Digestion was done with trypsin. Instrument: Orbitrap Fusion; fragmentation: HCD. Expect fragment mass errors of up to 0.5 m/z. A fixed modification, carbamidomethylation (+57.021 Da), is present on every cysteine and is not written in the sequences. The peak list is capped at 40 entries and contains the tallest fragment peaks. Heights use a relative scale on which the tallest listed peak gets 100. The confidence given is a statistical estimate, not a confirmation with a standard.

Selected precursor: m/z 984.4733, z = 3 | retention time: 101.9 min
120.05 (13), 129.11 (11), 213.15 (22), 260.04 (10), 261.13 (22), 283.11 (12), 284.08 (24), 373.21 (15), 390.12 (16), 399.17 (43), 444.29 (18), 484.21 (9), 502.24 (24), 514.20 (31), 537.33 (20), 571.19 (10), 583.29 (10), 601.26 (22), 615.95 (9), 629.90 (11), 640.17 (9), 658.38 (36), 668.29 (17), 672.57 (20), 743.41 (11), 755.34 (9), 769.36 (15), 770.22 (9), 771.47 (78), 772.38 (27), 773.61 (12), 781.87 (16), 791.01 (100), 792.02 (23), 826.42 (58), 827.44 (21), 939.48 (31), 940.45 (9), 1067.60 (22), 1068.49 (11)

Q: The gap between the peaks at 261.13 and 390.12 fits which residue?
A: The distance between the peaks is 128.99, which fits the residue mass of glutamate (E), 129.04.

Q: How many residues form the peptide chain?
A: Residues: 28.

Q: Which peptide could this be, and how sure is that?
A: VSDGLEPGKLDFIPDADDGALGTMFENK, near certain

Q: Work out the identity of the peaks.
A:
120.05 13 immonium F
129.11 11 y1-H2O
213.15 22 none
260.04 10 none
261.13 22 y2
283.11 12 none
284.08 24 b3-H2O
373.21 15 y3-NH3
390.12 16 y3
399.17 43 none
444.29 18 a5
484.21 9 none
502.24 24 none
514.20 31 none
537.33 20 y4
571.19 10 none
583.29 10 b6-H2O
601.26 22 b6
615.95 9 none
629.90 11 b12 2+
640.17 9 none
658.38 36 none
668.29 17 y5
672.57 20 none
743.41 11 none
755.34 9 b8
769.36 15 y6
770.22 9 y6 M+1
771.47 78 none
772.38 27 none
773.61 12 none
781.87 16 y15-H2O 2+
791.01 100 y15 2+
792.02 23 none
826.42 58 y7
827.44 21 y7 M+1
939.48 31 y8
940.45 9 y8 M+1
1067.60 22 y10
1068.49 11 y10 M+1

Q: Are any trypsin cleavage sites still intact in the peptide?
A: The enzyme failed to cut after K9, giving a count of 1.

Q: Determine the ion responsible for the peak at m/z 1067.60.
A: Peak m/z 1067.60 -> y10: the last 10 residues (GALGTMFENK), charge 1+.

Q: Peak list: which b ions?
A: b6, b8 and b12.

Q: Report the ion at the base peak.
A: The annotation at m/z 791.01 is y15 2+, which stands for the last 15 residues (PDADDGALGTMFENK), charge 2+.